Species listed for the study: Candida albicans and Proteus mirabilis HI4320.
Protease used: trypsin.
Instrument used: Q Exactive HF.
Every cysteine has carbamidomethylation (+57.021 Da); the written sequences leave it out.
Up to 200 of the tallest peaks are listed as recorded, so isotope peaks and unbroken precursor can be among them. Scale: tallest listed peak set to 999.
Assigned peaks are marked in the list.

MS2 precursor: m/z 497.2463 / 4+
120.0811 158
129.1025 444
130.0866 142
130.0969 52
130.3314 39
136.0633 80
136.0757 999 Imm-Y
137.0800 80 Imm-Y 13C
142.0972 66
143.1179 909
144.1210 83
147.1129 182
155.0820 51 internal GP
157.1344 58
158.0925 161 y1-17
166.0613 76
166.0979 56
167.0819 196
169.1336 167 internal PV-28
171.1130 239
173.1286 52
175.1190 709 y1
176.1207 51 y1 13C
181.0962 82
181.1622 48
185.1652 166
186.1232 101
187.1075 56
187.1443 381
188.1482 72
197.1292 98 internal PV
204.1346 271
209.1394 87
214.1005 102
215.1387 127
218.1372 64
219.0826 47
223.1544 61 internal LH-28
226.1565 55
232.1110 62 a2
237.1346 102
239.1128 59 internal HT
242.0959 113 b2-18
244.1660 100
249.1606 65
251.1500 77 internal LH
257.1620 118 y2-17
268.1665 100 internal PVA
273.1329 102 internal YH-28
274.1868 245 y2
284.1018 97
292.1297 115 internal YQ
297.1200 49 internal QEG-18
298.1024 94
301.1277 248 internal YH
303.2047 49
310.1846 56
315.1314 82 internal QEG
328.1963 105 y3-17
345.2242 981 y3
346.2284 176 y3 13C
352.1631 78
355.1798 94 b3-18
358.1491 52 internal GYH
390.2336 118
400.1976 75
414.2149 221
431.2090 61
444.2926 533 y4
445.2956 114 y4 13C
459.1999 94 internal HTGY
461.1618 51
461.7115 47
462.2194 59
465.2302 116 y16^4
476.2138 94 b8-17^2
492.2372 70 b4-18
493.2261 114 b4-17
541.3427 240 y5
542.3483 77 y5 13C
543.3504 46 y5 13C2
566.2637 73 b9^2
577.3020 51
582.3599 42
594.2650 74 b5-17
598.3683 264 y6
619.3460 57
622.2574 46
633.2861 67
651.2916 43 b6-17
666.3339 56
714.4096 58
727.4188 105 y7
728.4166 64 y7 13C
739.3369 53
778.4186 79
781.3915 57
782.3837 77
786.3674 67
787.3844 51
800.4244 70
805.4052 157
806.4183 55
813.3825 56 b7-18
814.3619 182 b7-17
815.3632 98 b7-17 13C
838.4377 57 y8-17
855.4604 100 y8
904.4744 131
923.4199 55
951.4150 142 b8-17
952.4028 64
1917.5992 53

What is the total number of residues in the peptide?
Length: 17 residues.

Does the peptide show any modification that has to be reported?
No, nothing to report.

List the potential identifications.
  QMLHTGYHYQEGPVAVR [0.99]
Further peaks fit a co-eluting peptide: GIIYHVDATQSVGK, 3+, precursor 496.60. Ions: 147.1129 = y1, 171.1130 = b2, 204.1346 = y2, 303.2047 = y3, 390.2336 = y4, 805.4052 = y8, 904.4744 = y9